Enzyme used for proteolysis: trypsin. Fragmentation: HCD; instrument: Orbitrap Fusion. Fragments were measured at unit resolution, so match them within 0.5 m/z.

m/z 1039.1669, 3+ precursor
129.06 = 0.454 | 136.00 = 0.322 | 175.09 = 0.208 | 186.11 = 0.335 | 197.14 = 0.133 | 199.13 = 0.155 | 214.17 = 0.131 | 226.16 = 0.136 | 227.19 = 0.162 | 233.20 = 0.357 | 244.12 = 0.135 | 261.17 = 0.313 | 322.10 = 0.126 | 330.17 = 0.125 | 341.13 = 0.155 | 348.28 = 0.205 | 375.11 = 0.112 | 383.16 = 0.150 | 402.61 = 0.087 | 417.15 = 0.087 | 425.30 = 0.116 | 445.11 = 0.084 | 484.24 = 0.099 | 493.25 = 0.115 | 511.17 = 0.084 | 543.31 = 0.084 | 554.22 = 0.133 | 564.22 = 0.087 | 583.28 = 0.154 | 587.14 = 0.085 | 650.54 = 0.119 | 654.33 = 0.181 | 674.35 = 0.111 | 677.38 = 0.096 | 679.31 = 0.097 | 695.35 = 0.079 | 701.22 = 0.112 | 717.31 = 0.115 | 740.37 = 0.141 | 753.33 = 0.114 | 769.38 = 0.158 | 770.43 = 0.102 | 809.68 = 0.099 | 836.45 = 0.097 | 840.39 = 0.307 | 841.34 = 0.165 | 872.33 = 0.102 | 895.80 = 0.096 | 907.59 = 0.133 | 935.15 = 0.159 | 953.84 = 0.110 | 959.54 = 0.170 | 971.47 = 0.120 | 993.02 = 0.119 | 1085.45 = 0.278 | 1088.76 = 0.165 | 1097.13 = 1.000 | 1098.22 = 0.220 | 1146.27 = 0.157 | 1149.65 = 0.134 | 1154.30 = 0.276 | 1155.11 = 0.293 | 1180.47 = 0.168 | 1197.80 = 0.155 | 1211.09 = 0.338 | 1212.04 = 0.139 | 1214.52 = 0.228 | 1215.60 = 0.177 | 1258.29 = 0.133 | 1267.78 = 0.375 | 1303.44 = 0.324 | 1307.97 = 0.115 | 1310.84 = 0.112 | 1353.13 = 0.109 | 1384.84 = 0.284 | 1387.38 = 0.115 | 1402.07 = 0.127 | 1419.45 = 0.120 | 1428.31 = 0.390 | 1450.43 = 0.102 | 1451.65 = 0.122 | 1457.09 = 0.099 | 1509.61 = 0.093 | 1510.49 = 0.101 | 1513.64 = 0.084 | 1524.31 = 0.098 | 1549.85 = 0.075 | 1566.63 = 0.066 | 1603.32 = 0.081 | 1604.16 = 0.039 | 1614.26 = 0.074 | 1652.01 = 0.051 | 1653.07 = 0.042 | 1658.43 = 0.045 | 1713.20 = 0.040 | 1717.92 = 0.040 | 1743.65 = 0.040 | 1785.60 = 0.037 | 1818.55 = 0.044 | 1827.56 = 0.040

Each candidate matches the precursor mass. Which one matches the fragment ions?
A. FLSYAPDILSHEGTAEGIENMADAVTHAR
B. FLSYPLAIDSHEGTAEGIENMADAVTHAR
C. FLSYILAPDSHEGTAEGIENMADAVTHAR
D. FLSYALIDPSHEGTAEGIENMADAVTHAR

It's D: FLSYALIDPSHEGTAEGIENMADAVTHAR.

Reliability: 0.99
Interpreted peaks: 136.00 -> immonium Y, 175.09 -> y1, 233.20 -> a2, 261.17 -> b2, 330.17 -> b3-18, 348.28 -> b3 or b6^2+, 383.16 -> y3, 484.24 -> y4, 493.25 -> b4-18, 511.17 -> b4, 543.31 -> y10^2+, 554.22 -> a5 or b10^2+, 564.22 -> b5-18, 583.28 -> y5, 654.33 -> y6, 677.38 -> b6-18, 695.35 -> b6, 769.38 -> y7, 770.43 -> y7 isotope, 840.39 -> y8, 841.34 -> y8 isotope, 971.47 -> y9, 1085.45 -> y10, 1097.13 -> y21^2+, 1211.09 -> y23^2+, 1214.52 -> y11, 1215.60 -> y11 isotope, 1267.78 -> y24^2+, 1303.44 -> y25^2+, 1384.84 -> y26^2+, 1428.31 -> y27^2+, 1513.64 -> y14, 1566.63 -> y15-18